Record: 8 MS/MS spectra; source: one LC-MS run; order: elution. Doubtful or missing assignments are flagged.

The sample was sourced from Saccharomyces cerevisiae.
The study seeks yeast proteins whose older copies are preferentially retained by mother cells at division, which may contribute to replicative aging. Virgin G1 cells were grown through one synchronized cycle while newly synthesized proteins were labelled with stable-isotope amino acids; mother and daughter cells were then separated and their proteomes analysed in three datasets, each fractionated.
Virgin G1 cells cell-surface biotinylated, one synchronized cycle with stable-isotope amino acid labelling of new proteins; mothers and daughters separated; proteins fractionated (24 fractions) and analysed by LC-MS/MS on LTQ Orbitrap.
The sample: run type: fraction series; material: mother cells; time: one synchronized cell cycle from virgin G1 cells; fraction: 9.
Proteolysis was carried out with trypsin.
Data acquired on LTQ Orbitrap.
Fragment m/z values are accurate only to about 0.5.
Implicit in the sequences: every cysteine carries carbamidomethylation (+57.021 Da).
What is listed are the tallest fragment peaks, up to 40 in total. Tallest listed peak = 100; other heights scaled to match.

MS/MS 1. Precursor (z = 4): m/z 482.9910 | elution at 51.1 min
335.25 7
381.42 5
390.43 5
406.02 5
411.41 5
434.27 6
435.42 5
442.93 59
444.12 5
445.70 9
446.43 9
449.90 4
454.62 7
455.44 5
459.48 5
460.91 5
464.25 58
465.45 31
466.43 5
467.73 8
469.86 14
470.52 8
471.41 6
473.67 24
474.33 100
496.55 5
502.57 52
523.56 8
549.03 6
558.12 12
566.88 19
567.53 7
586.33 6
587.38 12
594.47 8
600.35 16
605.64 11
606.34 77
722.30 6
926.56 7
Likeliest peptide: IGDHGESTELGQITHSNK(+6), 65%
Matched peaks: 445.70 y8++ | 502.57 y9++ +L | 566.88 y10++ +E | 606.34 y17+++ | 926.56 b9 | 558.12 y10-H2O++ or y10-NH3++

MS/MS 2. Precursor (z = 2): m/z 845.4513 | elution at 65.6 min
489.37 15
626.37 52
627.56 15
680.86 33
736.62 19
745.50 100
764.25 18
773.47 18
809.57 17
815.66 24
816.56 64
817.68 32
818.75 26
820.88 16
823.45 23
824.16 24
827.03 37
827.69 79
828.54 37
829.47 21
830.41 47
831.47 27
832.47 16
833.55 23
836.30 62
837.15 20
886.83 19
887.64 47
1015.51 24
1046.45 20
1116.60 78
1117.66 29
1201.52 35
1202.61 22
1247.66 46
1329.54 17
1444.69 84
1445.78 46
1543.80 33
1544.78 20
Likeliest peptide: TVEIMTQAALHQDVK(+6), 99%
Chemical formula: C66[13C]6H122N20O24S; From protein: Protein SDA1 (SDA1, P53313)
Matched peaks: 745.50 y6 | 816.56 y7 +A | 887.64 y8 +A | 1015.51 y9 +Q | 1116.60 y10 +T | 1247.66 y11 +M | 680.86 y12++ +I | 736.62 y13-H2O++ | 836.30 precursor-H2O++ | 817.68 y7 isotope | 1117.66 y10 isotope

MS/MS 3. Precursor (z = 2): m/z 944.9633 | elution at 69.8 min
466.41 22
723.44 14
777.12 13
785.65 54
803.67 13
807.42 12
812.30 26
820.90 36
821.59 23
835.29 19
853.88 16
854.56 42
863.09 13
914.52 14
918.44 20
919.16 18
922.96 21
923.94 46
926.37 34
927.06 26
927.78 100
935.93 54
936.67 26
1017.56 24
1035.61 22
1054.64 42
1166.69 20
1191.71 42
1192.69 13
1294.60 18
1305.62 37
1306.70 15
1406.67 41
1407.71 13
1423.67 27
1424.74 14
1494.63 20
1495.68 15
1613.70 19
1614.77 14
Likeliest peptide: TFAYTNHTVMQEALEK(+6), 99%
Chemical formula: C77[13C]6H127N21O27S; From protein: Glycogen phosphorylase (GPH1, P06738)
Matched peaks: 466.41 y4 | 723.44 y6 +QE | 854.56 y7 +M | 1054.64 y9 +TV | 1191.71 y10 +H | 1305.62 y11 +N | 1406.67 y12 +T | 785.65 y13++ +Y | 820.90 y14++ +A | 835.29 b7 | 1035.61 b9 +TV | 1166.69 b10 +M | 1294.60 b11 +Q | 1423.67 b12 +E | 1494.63 b13 +A | 918.44 b8-H2O | 1017.56 b9-H2O | 807.42 a7 | 935.93 precursor-H2O++ | 1192.69 y10 isotope | 1306.70 y11 isotope | 1407.71 y12 isotope | 1424.74 b12 isotope | 1495.68 b13 isotope

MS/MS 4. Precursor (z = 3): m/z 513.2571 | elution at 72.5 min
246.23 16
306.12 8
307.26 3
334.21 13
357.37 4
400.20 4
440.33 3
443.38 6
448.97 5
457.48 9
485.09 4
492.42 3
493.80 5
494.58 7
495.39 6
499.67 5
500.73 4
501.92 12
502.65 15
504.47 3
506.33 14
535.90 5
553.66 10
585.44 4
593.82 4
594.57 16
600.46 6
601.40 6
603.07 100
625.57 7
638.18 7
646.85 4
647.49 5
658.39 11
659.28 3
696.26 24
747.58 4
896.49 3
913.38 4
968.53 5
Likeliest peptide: FWVHNDNLMEVK(+6), 99%
Chemical formula: C64[13C]6H102N18O19S; From protein: Vacuolar transporter chaperone complex subunit 2 (VTC2, P43585)
Matched peaks: 625.57 y5 | 968.53 y8 +NDN | 553.66 y9++ +H | 603.07 y10++ +V | 696.26 y11++ +W | 334.21 b2 +FW | 400.20 b6++ | 913.38 b7 +N | 457.48 b7++ | 306.12 a2

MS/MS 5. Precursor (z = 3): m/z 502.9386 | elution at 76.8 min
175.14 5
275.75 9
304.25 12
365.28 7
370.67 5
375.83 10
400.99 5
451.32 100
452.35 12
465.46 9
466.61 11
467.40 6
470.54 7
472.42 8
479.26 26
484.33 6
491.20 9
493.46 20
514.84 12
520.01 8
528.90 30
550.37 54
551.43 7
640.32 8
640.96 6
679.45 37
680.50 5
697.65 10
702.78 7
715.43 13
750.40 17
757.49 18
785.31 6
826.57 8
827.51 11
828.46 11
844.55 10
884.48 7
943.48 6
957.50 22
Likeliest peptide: no peptide assigned

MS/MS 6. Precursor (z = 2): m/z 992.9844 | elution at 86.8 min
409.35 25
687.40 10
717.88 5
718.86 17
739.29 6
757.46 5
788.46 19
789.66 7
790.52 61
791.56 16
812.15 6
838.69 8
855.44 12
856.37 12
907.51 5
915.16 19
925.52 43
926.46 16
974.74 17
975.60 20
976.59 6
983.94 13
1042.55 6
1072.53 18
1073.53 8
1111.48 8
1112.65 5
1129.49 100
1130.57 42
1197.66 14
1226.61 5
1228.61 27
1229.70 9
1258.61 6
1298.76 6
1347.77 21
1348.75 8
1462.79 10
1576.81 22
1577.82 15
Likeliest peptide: LAPLSR(+6)DHSNNSYDEEK(+4), 35%
Matched peaks: 409.35 y3 +EEK(+4) | 687.40 y5 +YD | 1226.61 y10 | 1298.76 b12 | 1576.81 b14 +YD | 757.46 y6-NH3 | 1072.53 y9-NH3 | 983.94 precursor-H2O++ | 1073.53 y9-NH3 isotope | 1577.82 b14 isotope

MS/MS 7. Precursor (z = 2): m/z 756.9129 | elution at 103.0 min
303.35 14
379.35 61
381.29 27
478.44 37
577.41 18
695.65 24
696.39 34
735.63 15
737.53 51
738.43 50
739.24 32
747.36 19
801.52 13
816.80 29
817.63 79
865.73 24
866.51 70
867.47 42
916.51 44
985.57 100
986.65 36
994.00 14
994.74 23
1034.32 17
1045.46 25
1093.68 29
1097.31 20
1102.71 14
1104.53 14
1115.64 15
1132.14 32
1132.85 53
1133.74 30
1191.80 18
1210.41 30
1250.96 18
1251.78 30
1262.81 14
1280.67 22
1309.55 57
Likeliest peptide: NSAFVEIGCLIVGK(+6), 55%
Matched peaks: 695.65 y6 | 865.73 y8 +IG | 994.74 y9 +E | 1093.68 y10 +V | 735.63 y7-NH3 | 801.52 b8-NH3

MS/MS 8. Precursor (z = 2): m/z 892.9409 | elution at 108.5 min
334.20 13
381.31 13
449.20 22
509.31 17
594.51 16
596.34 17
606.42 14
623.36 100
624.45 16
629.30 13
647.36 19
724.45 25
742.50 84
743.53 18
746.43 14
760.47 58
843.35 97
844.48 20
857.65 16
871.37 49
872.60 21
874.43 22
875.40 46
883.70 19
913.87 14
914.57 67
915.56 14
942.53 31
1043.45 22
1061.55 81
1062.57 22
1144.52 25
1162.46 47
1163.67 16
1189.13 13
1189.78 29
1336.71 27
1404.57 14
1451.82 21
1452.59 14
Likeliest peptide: FWDFQFATLNQSFK(+6), 99%
Chemical formula: C81[13C]6H115N19O22; From protein: U3 small nucleolar RNA-associated protein 4 (UTP4, Q06679)
Matched peaks: 629.30 y5 | 742.50 y6 +L | 843.35 y7 +T | 914.57 y8 +A | 1061.55 y9 +F | 1189.78 y10 +Q | 1336.71 y11 +F | 1451.82 y12 +D | 334.20 b2 +FW | 449.20 b3 +D | 596.34 b4 +F | 724.45 b5 +Q | 871.37 b6 +F | 942.53 b7 +A | 1043.45 b8 +T | 743.53 y6 isotope | 844.48 y7 isotope | 915.56 y8 isotope | 1062.57 y9 isotope